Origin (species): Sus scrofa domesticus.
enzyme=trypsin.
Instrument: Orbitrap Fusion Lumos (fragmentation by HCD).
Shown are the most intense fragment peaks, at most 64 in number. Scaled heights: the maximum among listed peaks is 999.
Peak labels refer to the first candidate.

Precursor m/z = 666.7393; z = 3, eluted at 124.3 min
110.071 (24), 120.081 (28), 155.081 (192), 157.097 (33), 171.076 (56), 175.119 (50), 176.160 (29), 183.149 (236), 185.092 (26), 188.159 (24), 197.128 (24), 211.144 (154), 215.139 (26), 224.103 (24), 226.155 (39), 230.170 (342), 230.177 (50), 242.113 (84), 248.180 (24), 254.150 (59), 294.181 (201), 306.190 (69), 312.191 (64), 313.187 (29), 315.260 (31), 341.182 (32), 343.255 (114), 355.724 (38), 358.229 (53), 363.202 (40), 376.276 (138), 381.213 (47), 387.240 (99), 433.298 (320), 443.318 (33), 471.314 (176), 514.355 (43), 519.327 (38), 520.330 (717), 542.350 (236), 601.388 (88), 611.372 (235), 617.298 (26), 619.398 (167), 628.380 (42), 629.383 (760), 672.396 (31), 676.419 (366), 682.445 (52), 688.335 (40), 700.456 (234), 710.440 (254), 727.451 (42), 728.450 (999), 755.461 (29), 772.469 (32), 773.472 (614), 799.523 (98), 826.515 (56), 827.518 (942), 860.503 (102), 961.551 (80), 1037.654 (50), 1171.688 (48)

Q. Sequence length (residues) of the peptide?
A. The peptide has 16 residues.

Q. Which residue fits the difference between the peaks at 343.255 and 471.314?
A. The gap comes to 128.059. The residue that fits is glutamine (Q), residue mass 128.059.

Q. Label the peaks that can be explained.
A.
- 376.276: y1+
- 433.298: y2+
- 520.330: y3+
- 619.398: y4+
- 676.419: y5+
- 773.472: y6+
- 387.240: y6++
- 860.503: y7+
- 961.551: y8+
- 1171.688: y10+
- 343.255: b1+
- 471.314: b2+
- 542.350: b3+
- 629.383: b4+
- 728.450: b5+
- 827.518: b6+
- 1037.654: b8+
- 601.388: y4-H2O+
- 755.461: y6-H2O+
- 611.372: b4-H2O+
- 710.440: b5-H2O+
- 315.260: a1+
- 443.318: a2+
- 514.355: a3+
- 700.456: a5+
- 799.523: a6+
- 155.081: int. PG
- 157.097: int. GV
- 183.149: int. PL-CO
- 185.092: int. SP
- 197.128: int. VP
- 211.144: int. PL
- 215.139: int. LT
- 224.103: int. SPG-H2O
- 242.113: int. SPG
- 254.150: int. PGV
- 294.181: int. PLT-H2O
- 312.191: int. PLT
- 341.182: int. SPGV
- 230.170: whole tag

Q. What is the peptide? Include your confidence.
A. [+229.1629]-LQASVVPLTSPGVSGK[+229.1629]
Conf.: high

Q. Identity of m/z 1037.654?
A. The peak at m/z 1037.654 is b8+: the first 8 residues (LQASVVPL), charge 1+.